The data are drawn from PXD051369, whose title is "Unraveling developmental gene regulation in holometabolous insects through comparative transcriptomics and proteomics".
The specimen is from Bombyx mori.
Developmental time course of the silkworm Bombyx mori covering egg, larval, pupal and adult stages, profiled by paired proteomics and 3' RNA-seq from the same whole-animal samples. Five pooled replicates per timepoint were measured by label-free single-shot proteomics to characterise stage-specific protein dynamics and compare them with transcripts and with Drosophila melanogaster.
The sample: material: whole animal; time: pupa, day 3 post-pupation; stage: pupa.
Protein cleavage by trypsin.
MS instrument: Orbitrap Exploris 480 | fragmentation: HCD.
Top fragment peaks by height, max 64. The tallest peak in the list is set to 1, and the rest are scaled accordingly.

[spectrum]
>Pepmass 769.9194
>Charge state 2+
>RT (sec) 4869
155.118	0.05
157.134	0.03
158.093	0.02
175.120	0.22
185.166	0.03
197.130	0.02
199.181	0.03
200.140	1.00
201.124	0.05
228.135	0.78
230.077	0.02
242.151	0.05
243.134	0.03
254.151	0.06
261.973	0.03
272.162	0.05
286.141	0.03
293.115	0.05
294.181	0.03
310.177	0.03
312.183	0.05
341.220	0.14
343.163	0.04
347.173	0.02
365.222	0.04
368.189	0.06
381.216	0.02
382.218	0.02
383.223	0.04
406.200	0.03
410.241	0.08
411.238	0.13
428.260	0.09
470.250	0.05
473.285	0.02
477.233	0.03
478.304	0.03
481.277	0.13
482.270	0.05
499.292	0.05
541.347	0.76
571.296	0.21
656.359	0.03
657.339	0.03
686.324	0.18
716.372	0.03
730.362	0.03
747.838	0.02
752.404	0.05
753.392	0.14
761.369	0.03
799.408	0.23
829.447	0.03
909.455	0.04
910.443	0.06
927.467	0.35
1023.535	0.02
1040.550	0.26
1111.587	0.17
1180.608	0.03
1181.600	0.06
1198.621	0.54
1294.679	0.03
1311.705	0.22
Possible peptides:
- [Carbamidomethyl]-GLISALQLDTSAHR: moderate
Observed mass: 1537.824 Da
Matched peaks:
- 158.093: y1-17
- 175.120: y1
- 200.140: a2
- 201.124: IS internal
- 228.135: b2
- 242.151: LQ internal
- 254.151: ISA-18 internal
- 272.162: ISA internal
- 312.183: y2
- 341.220: b3
- 410.241: b4-18
- 470.250: y4
- 481.277: b5-18
- 499.292: b5
- 571.296: y5
- 656.359: y12^2+
- 686.324: y6
- 799.408: y7
- 909.455: y8-18
- 910.443: y8-17
- 927.467: y8
- 1040.550: y9
- 1111.587: y10
- 1180.608: y11-18
- 1181.600: y11-17
- 1198.621: y11
- 1294.679: y12-17
- 1311.705: y12